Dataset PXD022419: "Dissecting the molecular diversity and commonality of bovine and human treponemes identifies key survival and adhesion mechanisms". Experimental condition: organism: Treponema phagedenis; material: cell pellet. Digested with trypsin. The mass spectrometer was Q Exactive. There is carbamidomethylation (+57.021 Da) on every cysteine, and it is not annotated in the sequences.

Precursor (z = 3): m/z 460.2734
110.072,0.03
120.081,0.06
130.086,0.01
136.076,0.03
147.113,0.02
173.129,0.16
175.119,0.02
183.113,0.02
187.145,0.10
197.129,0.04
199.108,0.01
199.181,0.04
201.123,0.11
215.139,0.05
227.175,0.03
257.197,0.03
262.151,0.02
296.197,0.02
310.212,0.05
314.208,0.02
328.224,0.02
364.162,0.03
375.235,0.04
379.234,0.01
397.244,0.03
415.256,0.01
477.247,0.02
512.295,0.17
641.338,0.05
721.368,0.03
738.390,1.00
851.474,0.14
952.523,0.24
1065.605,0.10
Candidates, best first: {"ISILTLPEHISR": 0.99}
Molecular formula: C62H107N17O18
Calculated monoisotopic mass: 1377.7980 Da
Precursor mass error: +0.3 ppm
Explained intensity: 92%
Backbone bonds with an ion: 10 of 11
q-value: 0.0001
Labelled peaks: 175.12 -> y1; 262.15 -> y2; 375.24 -> y3; 512.30 -> y4; 641.34 -> y5; 738.39 -> y6; 851.47 -> y7; 952.52 -> y8; 1065.61 -> y9; 201.12 -> b2; 314.21 -> b3; 721.37 -> y6-NH3; 183.11 -> b2-H2O; 296.20 -> b3-H2O; 173.13 -> a2; 187.15 -> internal LT-CO; 197.13 -> internal LT-H2O; 199.18 -> internal IL-CO; 215.14 -> internal LT; 227.18 -> internal IL; 310.21 -> internal ILT-H2O; 328.22 -> internal ILT; 364.16 -> internal PEH; 415.26 -> internal SILT; 477.25 -> internal LPEH; 110.07 -> immonium H